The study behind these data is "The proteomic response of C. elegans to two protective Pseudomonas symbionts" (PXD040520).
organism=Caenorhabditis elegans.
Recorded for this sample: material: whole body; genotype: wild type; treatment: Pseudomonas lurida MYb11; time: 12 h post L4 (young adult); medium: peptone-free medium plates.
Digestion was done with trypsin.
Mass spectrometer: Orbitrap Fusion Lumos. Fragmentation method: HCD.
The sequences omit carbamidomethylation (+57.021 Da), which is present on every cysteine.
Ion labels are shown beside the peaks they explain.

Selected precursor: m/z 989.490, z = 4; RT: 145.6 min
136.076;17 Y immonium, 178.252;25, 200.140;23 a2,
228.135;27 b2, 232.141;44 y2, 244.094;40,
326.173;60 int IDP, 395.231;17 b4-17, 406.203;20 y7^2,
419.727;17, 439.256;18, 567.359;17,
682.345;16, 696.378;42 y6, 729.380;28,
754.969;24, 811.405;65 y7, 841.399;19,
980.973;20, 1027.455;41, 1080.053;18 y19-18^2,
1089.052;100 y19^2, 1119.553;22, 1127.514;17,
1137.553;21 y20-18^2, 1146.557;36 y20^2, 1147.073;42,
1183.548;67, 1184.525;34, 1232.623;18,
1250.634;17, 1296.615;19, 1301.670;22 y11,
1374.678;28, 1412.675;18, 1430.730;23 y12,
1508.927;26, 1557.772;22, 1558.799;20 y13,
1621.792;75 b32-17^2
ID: QVLAGGSGSVASSATYNIDPFATDSKETYLLDHVIDGR
Estimated confidence: low, 60%
Measured neutral mass: 3953.931 Da